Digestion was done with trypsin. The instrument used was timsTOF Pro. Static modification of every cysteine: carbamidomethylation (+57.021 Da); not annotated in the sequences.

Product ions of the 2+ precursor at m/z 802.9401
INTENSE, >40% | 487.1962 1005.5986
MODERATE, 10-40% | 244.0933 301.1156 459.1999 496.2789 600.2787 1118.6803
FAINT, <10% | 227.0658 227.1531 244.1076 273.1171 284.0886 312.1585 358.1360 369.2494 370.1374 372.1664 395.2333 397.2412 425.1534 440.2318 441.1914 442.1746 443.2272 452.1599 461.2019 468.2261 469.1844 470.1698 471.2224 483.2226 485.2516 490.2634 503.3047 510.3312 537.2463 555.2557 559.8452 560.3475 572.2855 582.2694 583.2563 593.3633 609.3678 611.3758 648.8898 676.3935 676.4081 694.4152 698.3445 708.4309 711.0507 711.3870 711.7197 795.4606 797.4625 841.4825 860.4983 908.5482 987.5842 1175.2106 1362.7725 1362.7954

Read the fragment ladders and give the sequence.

From precursor m/z 802.9401 and charge 2+, the neutral mass comes to 1603.866 Da.

With water plus a proton (19.018) as the starting point, the y ladder from the C-terminus reads:
y 395.2333: +376.2155 = a stretch that the mass alone does not identify
y 496.2789: +101.0456 = T
y 609.3678: +113.0889 = L/I
y 708.4309: +99.0631 = V
y 795.4606: +87.0297 = S
y 908.5482: +113.0876 = L/I
y 1005.5986: +97.0504 = P
y 1118.6803: +113.0817 = L/I
From the final y ion to the full peptide (MH+): 486.19 = a stretch that the mass alone does not identify

Stepping through the b ions from the N-terminus, beginning from a proton (1.007):
b2 244.0933: +243.0860 = a gap that fits D + Q, or E + N, or G + W (order open)
b3 301.1156: +57.0223 = G
b4 487.1962: +186.0806 = W
b5 600.2787: +113.0825 = L/I

From these steps alone: [243.0860]GWLPLSVLT[376.2155]. I and L are not distinguished.

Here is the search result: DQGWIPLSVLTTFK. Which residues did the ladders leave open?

DQ weighs 243.086, for the gap of 243.0860.
TFK weighs 376.211, for the gap of 376.2155.
The peptide's calculated mass is 1603.861 Da.

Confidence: 99%
Annotation: y9 = 1005.60 | b4 = 487.20 | a4 = 459.20 | b3 = 301.12 | b5 = 600.28 | y10 = 1118.68 | b2 = 244.09 | y4 = 496.28 | a5 = 572.29 | b4-17 = 470.17 | y7 = 795.46 | y8 = 908.55 | y9^2+ = 503.30 | int PLSVL = 510.33 | int PLSVLT = 611.38 | y6 = 708.43 | y5 = 609.37 | y10^2+ iso1 = 560.35 | b5-17 = 583.26 | b2-17 = 227.07 | b3-17 = 284.09 | int QGW = 372.17 | int GW = 244.11 | y10^2+ = 559.85 | int QGWI = 485.25 | b5-18 = 582.27 | y3 = 395.23 | b4-18 = 469.18 | a3 = 273.12 | y9-18 = 987.58